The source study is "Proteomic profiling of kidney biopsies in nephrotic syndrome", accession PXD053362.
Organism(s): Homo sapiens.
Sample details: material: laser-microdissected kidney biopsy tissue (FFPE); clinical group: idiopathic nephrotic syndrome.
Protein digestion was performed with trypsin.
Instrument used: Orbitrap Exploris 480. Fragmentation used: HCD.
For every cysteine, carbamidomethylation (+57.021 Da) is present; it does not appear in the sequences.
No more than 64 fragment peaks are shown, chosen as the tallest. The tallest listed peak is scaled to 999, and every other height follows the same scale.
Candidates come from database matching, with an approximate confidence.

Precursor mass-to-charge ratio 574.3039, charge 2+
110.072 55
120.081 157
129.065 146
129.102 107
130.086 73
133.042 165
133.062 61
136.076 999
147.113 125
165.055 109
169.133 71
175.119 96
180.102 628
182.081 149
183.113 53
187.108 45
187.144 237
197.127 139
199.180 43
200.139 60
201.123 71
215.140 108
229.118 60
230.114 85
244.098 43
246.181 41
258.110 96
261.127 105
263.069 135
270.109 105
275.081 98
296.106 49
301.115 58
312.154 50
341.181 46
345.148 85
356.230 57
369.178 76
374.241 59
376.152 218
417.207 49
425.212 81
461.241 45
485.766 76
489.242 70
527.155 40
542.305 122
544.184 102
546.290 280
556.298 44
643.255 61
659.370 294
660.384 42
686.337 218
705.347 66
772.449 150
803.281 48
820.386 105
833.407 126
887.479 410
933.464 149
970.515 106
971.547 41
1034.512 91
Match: IM(+15.99)DLLGDQVK
Confidence: almost certain
Chemical formula: C49H86N12O17S | Precursor error: -1.9 ppm | Matched intensity: 33% | Cleavages seen: 8 of 9 | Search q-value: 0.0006 | Stretches of unproven order: G6-D7
Identified fragments:
- y1, 147.11
- y2, 246.18
- y3, 374.24
- y5, 546.29
- y6, 659.37
- y7, 772.45
- y8, 887.48
- y9, 1034.51
- b2, 261.13
- b3, 376.15
- b4, 489.24
- y1-H2O, 129.10
- y1-NH3, 130.09
- y3-H2O, 356.23
- y9-CH4SO, 970.52
- b2-CH4SO, 197.13
- b3-CH4SO, 312.15
- a4, 461.24
- precursor-CH4SO++, 542.31
- int. GDQ, 301.12